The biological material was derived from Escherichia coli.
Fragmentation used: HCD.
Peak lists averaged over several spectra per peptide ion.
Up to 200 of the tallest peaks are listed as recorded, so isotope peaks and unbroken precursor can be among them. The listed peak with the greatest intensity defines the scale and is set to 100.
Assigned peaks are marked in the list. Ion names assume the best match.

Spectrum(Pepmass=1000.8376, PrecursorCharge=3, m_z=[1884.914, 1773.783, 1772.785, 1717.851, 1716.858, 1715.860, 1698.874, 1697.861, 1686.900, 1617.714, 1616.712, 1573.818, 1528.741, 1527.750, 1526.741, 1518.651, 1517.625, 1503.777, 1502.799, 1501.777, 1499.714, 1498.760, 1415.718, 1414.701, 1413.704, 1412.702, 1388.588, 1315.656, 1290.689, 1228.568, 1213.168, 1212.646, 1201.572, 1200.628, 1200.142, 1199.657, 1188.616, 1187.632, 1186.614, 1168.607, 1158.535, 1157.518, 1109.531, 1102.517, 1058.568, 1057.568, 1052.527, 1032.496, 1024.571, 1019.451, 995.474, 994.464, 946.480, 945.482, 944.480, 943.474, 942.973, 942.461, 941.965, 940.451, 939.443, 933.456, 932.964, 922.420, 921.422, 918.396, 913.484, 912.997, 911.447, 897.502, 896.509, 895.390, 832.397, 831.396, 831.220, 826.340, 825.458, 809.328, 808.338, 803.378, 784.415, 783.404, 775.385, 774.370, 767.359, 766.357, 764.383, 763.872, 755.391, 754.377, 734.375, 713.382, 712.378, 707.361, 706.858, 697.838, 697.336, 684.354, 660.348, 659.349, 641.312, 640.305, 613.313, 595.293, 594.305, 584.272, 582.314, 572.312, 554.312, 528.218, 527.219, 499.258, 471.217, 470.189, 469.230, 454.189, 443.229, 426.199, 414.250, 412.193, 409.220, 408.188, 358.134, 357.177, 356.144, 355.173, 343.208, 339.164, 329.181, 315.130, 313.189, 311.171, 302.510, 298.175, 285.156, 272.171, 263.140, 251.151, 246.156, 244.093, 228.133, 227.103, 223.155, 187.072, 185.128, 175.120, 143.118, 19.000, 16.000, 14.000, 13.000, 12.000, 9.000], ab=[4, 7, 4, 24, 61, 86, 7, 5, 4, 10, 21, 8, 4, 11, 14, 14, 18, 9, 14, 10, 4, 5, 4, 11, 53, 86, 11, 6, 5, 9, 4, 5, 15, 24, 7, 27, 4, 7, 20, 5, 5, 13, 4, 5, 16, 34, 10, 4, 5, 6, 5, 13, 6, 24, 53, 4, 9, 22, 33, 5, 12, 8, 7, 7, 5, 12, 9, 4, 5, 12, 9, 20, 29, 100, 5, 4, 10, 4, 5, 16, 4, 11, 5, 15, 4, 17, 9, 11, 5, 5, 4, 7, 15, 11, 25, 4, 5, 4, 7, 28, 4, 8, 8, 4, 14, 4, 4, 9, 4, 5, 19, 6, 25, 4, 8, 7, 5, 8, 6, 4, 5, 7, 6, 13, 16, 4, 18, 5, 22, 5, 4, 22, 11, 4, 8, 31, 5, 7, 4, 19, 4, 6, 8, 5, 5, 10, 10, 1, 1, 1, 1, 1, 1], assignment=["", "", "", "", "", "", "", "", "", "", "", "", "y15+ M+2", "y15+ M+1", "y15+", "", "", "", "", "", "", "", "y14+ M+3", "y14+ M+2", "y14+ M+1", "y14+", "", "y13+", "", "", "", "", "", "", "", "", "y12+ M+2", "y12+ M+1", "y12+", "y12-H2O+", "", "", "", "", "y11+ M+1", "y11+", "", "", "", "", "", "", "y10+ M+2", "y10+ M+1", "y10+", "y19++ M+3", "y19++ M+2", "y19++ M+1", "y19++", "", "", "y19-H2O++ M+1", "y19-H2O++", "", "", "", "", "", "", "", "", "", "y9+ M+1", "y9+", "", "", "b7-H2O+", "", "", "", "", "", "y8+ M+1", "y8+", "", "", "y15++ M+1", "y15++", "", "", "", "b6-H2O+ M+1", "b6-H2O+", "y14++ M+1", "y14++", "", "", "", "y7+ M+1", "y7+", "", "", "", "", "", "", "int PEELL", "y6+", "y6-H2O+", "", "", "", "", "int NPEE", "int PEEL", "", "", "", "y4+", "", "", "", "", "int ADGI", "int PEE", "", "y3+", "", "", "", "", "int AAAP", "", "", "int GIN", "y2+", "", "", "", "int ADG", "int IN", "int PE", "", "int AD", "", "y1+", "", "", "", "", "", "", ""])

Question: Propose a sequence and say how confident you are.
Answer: ISTWLELM[+15.9949]KADGINPEELLGDSSAAAPR, almost certain